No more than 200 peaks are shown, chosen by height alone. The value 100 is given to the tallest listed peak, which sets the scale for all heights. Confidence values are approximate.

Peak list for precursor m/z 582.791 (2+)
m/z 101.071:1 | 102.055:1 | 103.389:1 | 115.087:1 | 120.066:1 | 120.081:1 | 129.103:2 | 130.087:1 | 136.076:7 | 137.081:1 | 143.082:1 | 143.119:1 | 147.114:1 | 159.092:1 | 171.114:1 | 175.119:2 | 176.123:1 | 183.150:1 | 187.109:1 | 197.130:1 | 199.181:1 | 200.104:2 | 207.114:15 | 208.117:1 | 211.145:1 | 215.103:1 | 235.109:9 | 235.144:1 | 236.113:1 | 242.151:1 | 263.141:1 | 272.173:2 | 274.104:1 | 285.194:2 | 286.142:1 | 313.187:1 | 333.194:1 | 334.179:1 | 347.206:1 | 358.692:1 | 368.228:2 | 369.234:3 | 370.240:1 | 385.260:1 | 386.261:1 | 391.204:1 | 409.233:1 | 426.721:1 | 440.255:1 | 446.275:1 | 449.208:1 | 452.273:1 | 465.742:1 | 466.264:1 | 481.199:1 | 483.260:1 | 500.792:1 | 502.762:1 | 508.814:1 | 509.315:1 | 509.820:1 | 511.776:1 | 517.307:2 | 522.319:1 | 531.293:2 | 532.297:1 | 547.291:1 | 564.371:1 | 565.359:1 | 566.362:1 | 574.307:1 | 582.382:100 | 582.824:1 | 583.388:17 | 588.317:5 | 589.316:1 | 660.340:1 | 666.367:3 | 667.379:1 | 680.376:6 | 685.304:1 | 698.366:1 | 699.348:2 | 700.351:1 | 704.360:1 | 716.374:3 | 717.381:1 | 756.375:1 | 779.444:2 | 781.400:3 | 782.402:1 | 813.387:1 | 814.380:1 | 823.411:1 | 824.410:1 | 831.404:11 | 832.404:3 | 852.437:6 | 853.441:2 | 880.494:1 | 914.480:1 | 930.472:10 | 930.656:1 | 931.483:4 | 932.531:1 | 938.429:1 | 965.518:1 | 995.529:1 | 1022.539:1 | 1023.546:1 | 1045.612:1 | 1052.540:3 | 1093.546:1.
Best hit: AYVDQGPTWK, probability 99%
Monoisotopic mass: 1163.5611 Da; Share of listed intensity explained: 32%; Cleavages seen: 8 of 9; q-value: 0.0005; Protein match: Large ribosomal subunit protein uL22 (rplV, A0A1M6G8B6); Precursor neutral mass: 1163.567 Da; Termini: one end was not made by the enzyme; Order taken from the database: P7-T8
Assignments: 207.114 a2; 831.404 y7; 930.472 y8; 235.109 b2; 136.076 immonium Y; 588.317 y5; 931.483 y8 M+1; 716.374 y6; 832.404 y7 M+1; 699.348 y6-17; 129.103 y1-18; 531.293 y4; 589.316 y5 M+1; 208.117 a2 M+1; 235.144 internal YV-28; 333.194 y2; 236.113 b2 M+1; 814.380 b8-18; 698.366 y6-18; 717.381 y6 M+1; 334.179 b3; 147.114 y1; 700.351 y6-17 M+1; 215.103 internal VD; 532.297 y4 M+1; 101.071 immonium Q; 813.387 y7-18; 130.087 y1-17; 159.092 immonium W; 187.109 internal VD-28; 449.208 b4; 263.141 internal YV; 465.742 y8^2; 358.692 y6^2; 1093.546 y9; 137.081 immonium Y M+1

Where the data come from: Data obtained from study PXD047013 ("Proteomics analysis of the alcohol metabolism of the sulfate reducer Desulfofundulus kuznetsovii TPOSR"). Sample organism: Desulfofundulus sp. TPOSR. Recorded for this sample: strain: TPOSR (DSM 110707); genome: GCF_011393055.1; material: cells; treatment: lactate (20 mM) as electron donor; time: mid-exponential phase. The peptides come from proteins digested with trypsin. The fragmentation method was HCD, and the measurements were made on Orbitrap Exploris 480.